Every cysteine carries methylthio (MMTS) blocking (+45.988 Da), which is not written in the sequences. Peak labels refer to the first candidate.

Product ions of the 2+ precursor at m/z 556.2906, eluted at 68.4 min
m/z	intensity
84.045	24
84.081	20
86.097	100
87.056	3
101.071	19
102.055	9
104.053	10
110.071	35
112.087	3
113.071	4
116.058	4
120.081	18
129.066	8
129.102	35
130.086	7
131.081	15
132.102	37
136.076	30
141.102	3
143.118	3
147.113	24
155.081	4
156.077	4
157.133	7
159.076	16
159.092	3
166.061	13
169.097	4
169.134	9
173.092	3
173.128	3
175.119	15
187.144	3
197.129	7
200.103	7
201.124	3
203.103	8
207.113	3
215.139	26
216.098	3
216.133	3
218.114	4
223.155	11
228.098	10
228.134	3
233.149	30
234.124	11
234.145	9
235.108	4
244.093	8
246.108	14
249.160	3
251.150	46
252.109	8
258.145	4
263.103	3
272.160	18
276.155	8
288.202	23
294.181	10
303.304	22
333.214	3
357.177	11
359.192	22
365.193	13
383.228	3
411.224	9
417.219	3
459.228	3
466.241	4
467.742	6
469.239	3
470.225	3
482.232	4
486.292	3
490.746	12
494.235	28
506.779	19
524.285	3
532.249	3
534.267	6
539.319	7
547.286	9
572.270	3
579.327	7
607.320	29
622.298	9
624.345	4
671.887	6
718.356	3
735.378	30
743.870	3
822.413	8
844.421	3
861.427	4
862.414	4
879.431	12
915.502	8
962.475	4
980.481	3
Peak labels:
132.102: y1+ +L
233.149: y2+ +T
861.427: y8+
251.150: b2+ +LH
365.193: b3+ +N
494.235: b4+ +E
607.320: b5+ +L
735.378: b6+ +Q
822.413: b7+ +S
879.431: b8+ +G
980.481: b9+ +T
490.746: b9++
215.139: y2-H2O+
272.160: y3-H2O+
359.192: y4-H2O+
718.356: b6-NH3+
962.475: b9-H2O+
482.232: b9-NH3++
223.155: a2+
466.241: a4+
579.327: a5+
547.286: prec-H2O++
131.081: internal GT-CO
159.076: internal GT
216.098: internal QS
228.098: internal SGT-H2O
244.093: internal NE
246.108: internal SGT
252.109: internal HN
357.177: internal NEL
84.045: immonium E-H2O
86.097: immonium L/I
87.056: immonium N
101.071: immonium Q
102.055: immonium E
110.071: immonium H
Possible identities:
  LHNELQSGTL | confident
Formula: C47H78N14O17; Theoretical neutral mass: 1110.5669 Da; Bond coverage: 8 of 9; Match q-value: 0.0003; Organism: Mus musculus; Observed mass: 1110.567 Da; Residues whose order the peaks leave open: L1-H2

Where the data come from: This one is from Mus musculus. Anti-FLAG M2 co-immunoprecipitation from nuclear extracts of Tbl1x-3xFlag trophoblast stem cells; on-bead trypsin/LysC digestion; nano RSLC coupled to Orbitrap Fusion Lumos or Q Exactive HF. Sample conditions: strain: TSGFP trophoblast stem cell line; material: trophoblast stem cells; genotype: Tbl1x-3xFlag overexpression; treatment: PD0325901; dose: 3 µM; extract: anti-FLAG co-immunoprecipitation of nuclear extract, on-bead digest; method: Q Exactive HF. Digestion was done with trypsin. Ion dissociation was performed by HCD.